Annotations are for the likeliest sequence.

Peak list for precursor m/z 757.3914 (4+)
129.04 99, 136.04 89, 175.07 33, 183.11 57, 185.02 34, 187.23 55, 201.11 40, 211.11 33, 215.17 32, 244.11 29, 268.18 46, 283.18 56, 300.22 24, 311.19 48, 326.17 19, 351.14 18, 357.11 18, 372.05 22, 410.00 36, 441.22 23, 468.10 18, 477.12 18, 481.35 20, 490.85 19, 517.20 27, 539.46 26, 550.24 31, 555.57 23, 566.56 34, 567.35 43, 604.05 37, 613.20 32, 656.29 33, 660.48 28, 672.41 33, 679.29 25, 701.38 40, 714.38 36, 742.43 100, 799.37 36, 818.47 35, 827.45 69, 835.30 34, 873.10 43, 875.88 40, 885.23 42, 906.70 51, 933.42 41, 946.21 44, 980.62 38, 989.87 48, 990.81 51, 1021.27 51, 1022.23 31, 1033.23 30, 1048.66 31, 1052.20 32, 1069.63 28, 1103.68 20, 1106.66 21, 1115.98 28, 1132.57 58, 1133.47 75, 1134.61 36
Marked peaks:
175.07 → y1 +R
701.38 → y5
351.14 → y5++
742.43 → y13++
827.45 → y15++ +GI
885.23 → y16++ +D
989.87 → y18++ +PL
660.48 → y18+++
311.19 → b2 +YF
481.35 → b8++
1048.66 → b9 +S
1021.27 → b19++
283.18 → a2
136.04 → imm Y
Possible peptides:
1. YFVLMGHLSPLDGIGPDDIGLDRLEQR (98%)
Modified residues: none
Chemical formula: C135H212N36O41S
Monoisotopic mass: 3025.5331 Da
Mass error: +1.1 ppm
Matched intensity: 28%
Precursor neutral mass: 3025.536 Da
Stretches of unproven order: Y1-F2, V3-L8, P10-L11, G13-I14, G15-I19, G20-D22, R23-Q26

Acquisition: The protease here was trypsin. MS instrument: Orbitrap Fusion | fragmentation: HCD. Fragment m/z values are accurate only to about 0.5.